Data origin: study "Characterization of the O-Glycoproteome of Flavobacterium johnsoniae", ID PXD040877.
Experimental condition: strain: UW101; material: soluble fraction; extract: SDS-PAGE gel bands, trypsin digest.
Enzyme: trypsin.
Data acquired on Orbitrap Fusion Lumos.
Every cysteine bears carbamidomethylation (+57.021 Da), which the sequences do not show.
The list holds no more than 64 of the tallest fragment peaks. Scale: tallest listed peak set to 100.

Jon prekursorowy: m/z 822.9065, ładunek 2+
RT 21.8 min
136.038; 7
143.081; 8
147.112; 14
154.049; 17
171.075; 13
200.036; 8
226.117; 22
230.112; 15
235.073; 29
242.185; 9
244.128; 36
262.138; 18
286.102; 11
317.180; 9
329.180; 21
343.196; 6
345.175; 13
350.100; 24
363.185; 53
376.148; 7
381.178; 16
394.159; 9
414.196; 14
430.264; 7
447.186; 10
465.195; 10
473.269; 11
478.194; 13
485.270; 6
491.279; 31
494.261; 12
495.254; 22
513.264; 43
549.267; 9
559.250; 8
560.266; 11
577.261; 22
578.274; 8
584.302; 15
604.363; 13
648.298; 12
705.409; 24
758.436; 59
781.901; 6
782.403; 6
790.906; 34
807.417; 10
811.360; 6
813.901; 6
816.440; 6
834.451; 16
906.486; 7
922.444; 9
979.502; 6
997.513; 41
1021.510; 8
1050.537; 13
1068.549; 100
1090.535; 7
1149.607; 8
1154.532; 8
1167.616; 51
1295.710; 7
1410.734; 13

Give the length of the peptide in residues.
It has 14 residues.

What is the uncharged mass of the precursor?
Computed: 1643.798 Da. Method: (m/z − 1.00728) × 2.

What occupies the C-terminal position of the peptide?
Lysine (K).

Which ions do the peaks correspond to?
147.11: y1 +K
262.14: y2 +D
363.19: y3 +T
491.28: y4 +K
604.36: y5 +L
705.41: y6 +T
834.45: y7 +E
997.51: y8 +Y
1068.55: y9 +A
1167.62: y10 +V
1295.71: y11 +K
1410.73: y12 +D
235.07: b2 +SM(ox)
350.10: b3 +D
478.19: b4 +K
577.26: b5 +V
648.30: b6 +A
811.36: b7 +Y
1154.53: b10 +ETL
244.13: y2-H2O
345.18: y3-H2O
473.27: y4-H2O
816.44: y7-H2O
979.50: y8-H2O
1050.54: y9-H2O
1149.61: y10-H2O
171.08: b2-CH4SO
286.10: b3-CH4SO
414.20: b4-CH4SO
513.26: b5-CH4SO
559.25: b5-H2O
584.30: b6-CH4SO
1090.54: b10-CH4SO
549.27: a5
790.91: prec-CH4SO++
813.90: prec-H2O++
242.19: LK internal
343.20: DKV internal
376.15: YET-H2O internal
394.16: YET internal
465.20: AYET internal

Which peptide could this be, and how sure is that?
SM(ox)DKVAYETLKTDK (prob. 99%)

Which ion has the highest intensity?
The ion at m/z 1068.549 is y9, corresponding to the last 9 residues (AYETLKTDK), charge 1+.

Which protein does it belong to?
Lipid/polyisoprenoid-binding YceI-like domain-containing protein (Fjoh_1780, A5FJ04), residues 91 to 104.

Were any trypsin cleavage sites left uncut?
2 left uncut: after K4 and K11.

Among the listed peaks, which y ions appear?
y1, y2, y3, y4, y5, y6, y7, y8, y9, y10, y11 and y12.